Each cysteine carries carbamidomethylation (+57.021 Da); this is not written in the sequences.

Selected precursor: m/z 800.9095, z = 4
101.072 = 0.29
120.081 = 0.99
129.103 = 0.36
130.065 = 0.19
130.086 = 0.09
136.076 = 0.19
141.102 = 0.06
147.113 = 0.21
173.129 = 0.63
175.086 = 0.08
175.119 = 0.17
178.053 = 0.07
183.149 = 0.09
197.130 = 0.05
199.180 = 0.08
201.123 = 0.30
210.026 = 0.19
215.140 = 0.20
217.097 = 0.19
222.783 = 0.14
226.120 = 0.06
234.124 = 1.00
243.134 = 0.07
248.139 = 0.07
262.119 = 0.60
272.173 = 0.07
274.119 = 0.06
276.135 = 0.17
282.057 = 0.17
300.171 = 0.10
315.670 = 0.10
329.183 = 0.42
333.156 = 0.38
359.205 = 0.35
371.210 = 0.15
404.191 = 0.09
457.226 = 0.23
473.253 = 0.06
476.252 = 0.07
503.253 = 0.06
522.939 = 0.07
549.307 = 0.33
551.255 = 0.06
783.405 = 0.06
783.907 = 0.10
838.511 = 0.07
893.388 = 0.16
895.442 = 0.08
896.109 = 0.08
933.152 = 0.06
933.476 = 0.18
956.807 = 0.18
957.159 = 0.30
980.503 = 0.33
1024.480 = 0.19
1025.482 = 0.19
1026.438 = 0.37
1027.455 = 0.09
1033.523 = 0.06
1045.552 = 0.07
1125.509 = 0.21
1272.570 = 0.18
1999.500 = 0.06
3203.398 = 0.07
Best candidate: NFAALEVLREEEFSPLKNAEPADRDSPR (probable, 90%)
Modified residues: none; Formula: C139H218N40O47; Error: +6.0 ppm; Species: Homo sapiens; Neutral mass: 3199.609 Da
Ions assigned: {"y1": 175.119, "y2": 272.173, "y3": 359.205, "y5++": 315.670, "y8++": 457.226, "y14++": 783.405, "y23+++": 895.442, "y24+++": 933.152, "y25+++": 956.807, "y26+++": 980.503, "b2": 262.119, "b3": 333.156, "b4": 404.191, "y9-H2O": 1024.480, "y9-NH3": 1025.482, "a2": 234.124, "internal LE-CO": 215.140, "internal LE": 243.134, "immonium F": 120.081, "y14++ 13C": 783.907}

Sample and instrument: Taxon: Homo sapiens. The sample: material: colon tissue; method: LC-MS/MS, Q Exactive HF. Digest: trypsin. Peptide fragmentation: HCD.